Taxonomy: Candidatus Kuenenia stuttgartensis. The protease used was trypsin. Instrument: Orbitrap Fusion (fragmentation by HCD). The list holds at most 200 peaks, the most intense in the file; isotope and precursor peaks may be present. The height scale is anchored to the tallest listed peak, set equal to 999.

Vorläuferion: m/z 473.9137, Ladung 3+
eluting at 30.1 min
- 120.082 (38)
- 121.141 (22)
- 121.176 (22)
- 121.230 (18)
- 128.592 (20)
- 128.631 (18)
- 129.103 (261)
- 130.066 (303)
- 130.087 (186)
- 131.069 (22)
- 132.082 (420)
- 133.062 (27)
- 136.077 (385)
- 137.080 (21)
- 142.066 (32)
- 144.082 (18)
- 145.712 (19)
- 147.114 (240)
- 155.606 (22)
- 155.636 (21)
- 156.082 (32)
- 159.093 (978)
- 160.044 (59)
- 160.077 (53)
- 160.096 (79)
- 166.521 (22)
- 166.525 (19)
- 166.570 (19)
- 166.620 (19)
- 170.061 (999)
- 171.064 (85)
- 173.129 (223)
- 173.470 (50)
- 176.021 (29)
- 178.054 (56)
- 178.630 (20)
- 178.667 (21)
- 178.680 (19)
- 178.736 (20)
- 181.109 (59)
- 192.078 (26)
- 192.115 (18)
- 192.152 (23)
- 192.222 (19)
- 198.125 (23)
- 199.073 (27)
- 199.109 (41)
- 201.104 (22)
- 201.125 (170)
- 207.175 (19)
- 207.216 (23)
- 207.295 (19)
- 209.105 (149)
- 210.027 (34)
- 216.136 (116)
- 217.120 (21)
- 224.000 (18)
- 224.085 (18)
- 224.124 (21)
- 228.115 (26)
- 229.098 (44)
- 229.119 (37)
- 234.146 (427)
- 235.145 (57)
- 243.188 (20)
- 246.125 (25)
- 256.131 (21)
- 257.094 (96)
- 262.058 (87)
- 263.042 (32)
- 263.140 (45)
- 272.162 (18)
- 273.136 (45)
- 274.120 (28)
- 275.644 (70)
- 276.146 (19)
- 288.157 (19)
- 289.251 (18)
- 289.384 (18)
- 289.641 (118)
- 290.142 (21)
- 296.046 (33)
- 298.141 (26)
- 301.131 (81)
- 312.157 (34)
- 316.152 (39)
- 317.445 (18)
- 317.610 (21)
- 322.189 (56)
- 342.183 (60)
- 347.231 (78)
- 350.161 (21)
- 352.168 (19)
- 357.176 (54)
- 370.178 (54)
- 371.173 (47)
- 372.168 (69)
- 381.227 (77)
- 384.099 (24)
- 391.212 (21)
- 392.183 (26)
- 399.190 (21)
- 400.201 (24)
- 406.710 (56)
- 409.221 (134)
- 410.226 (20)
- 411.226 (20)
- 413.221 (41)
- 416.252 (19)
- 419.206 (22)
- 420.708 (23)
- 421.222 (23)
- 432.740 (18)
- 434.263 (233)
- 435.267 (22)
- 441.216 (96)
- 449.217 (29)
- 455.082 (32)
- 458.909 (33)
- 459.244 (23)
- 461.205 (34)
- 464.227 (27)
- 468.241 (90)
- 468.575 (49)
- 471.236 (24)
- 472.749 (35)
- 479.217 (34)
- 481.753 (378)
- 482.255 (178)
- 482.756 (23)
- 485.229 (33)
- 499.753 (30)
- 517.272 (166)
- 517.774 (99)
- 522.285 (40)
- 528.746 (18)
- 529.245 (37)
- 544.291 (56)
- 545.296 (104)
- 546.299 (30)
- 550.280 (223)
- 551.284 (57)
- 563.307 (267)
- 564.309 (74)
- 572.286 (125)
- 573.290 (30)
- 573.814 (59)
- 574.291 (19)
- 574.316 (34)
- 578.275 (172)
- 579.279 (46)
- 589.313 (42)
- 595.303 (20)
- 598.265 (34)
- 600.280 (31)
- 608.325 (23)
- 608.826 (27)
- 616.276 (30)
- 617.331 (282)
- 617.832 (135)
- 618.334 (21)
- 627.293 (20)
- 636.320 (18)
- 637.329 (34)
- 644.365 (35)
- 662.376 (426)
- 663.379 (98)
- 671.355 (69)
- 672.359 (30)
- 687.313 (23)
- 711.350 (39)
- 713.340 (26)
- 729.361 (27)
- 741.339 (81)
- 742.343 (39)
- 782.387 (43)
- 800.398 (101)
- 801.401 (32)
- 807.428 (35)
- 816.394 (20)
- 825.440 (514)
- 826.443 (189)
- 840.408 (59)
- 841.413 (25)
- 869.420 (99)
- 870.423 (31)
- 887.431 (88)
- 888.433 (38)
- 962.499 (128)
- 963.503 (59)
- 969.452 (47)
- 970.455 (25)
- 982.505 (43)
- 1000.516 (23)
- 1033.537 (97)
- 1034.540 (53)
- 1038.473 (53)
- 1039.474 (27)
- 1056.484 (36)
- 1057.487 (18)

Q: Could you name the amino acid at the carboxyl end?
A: Lysine, written K.

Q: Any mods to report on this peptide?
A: No, none to report.

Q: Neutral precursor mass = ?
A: Mass (neutral) 1418.719 Da, computed as (m/z − 1.00728) × 3.

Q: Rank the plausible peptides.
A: WSLAHYVESLSK
Match probability: 99%

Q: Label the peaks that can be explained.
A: 159.093 -> imm(W); 825.440 -> y7; 234.146 -> y2; 662.376 -> y6; 136.077 -> imm(Y); 481.753 -> y8^2+; 617.331 -> y11^2+; 563.307 -> y5; 129.103 -> y1-H2O; 147.114 -> y1; 434.263 -> y4; 173.129 -> internal SL-CO; 826.443 -> y7 iso1; 130.087 -> y1-NH3; 482.255 -> y8^2+ iso1; 201.125 -> internal SL; 517.272 -> y9^2+; 209.105 -> internal AH; 617.832 -> y11^2+ iso1; 409.221 -> internal SLAH; 962.499 -> y8; 216.136 -> y2-H2O; 545.296 -> y5-H2O; 517.774 -> y9^2+ iso1; 663.379 -> y6 iso1; 1033.537 -> y9; 468.241 -> precursor-NH3^3+; 301.131 -> internal HY; 160.096 -> imm(W) iso1; 347.231 -> y3; 564.309 -> y5 iso1; 372.168 -> internal AHY; 181.109 -> internal AH-CO; 573.814 -> y10^2+; 963.503 -> y8 iso1; 235.145 -> internal YV-CO; 322.189 -> internal LAH; 1034.540 -> y9 iso1; 468.575 -> precursor-NH3^3+ iso1; 263.140 -> internal YV; 273.136 -> internal HY-CO; 413.221 -> y7^2+; 316.152 -> internal VES; 229.119 -> internal VE; 529.245 -> internal HYVE; 807.428 -> y7-H2O; 644.365 -> y6-H2O; 574.316 -> y10^2+ iso1; 479.217 -> internal YVES; 546.299 -> y5-H2O iso1; 274.120 -> b2; 608.826 -> y11-H2O^2+ iso1; 298.141 -> internal VES-H2O; 392.183 -> internal YVE; 246.125 -> a2; 471.236 -> internal AHYV; 400.201 -> internal HYV; 482.756 -> y8^2+ iso2; 608.325 -> y11-H2O^2+; 435.267 -> y4 iso1; 217.120 -> y2-NH3; 137.080 -> imm(Y) iso1; 618.334 -> y11^2+ iso2; 595.303 -> b5; 410.226 -> internal SLAH iso1; 288.157 -> internal SLS; 416.252 -> y4-H2O; 272.162 -> internal SLA